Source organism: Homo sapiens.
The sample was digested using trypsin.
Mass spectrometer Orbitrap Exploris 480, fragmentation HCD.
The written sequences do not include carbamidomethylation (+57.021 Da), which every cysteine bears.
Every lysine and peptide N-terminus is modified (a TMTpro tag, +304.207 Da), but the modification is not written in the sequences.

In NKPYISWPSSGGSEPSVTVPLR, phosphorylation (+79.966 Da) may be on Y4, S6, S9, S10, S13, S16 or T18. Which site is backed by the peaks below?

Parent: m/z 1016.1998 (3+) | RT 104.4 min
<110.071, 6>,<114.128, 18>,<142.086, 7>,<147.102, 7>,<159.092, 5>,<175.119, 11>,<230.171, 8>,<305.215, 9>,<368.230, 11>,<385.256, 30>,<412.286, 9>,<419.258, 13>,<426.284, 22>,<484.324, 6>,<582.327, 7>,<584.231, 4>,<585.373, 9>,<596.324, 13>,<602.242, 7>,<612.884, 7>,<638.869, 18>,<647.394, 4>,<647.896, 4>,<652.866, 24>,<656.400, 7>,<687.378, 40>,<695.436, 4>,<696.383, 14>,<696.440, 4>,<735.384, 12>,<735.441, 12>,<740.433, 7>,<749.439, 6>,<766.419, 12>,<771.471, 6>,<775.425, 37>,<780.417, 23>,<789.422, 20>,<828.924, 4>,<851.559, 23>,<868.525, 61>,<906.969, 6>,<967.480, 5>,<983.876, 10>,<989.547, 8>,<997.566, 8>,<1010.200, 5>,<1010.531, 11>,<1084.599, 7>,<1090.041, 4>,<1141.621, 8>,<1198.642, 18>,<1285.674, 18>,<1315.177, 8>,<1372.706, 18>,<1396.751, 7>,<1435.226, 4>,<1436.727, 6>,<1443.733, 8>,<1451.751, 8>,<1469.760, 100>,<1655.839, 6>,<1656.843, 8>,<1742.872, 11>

ion(s): b(4)++ at 596.324, b(5)++ at 652.866 and y(17) at 1742.872 | fits: Y4 | does not fit: S6. Y4 fits b(5)++ at 652.866, b(7)++ at 789.422 and y(15) at 1469.760; the alternative, S9, fails to. On the basis of b(5)++ at 652.866, b(7)++ at 789.422 and y(15) at 1469.760, the site that fits is Y4, not S10. The modification is located at Y4, i.e. NKPY[+79.9663]ISWPSSGGSEPSVTVPLR.

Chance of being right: 95%
Labelled peaks:
mz,ion
159.09,Imm-W
175.12,y(1)
305.22,tag ion
368.23,y(3)-NH3
385.26,y(3)
419.26,b(1)
426.28,b(2)++
484.32,y(4)
585.37,y(5)
596.32,b(4)++
652.87,b(5)++
687.38,b(6)-H2O++
696.38,b(6)++
735.38,y(15)++
771.47,y(7)
780.42,b(7)-H2O++
789.42,b(7)++
851.56,b(2)
868.53,y(8)
997.57,y(9)
1010.20,precursor-H2O+++
1010.53,precursor-NH3+++
1084.60,y(10)
1090.04,b(14)++
1141.62,y(11)
1198.64,y(12)
1285.67,y(13)
1372.71,y(14)
1451.75,y(15)-H2O
1469.76,y(15)
1655.84,y(16)
1656.84,y(16) 13C
1742.87,y(17)